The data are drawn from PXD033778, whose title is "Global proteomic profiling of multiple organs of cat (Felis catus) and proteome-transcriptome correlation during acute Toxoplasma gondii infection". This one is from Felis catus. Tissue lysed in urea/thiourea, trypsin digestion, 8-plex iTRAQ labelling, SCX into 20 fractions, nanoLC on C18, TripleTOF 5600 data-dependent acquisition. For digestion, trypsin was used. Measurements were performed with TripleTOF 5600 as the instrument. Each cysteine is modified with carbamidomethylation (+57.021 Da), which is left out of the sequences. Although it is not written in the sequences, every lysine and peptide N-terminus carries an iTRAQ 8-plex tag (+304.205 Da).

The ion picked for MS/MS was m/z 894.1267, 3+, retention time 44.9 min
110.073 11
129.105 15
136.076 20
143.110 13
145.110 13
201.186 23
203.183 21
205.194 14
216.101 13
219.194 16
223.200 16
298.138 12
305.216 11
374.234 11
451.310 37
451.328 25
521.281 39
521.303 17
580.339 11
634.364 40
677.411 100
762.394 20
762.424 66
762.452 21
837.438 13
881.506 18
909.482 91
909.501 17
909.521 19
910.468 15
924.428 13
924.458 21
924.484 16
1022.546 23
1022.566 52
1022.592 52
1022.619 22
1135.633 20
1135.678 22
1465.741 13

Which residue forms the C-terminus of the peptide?
Lysine, symbol K.

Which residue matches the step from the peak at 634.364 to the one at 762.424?
For a gap of 128.060, the match is glutamine (Q), with residue mass 128.059.

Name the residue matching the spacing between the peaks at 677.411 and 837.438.
Peak-to-peak difference 160.027; matches cysteine (C) with carbamidomethylation, residue mass 160.031.

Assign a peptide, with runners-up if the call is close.
SEIQFLISDSQGFSCPEK
Confidence: almost certain, 99%
Lower-ranked matches: none

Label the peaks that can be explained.
677.411 y3
762.424 b4
1022.592 b6
634.364 b3
521.281 b2
451.310 y1
1135.678 b7
909.501 b5
924.484 y5
837.438 y4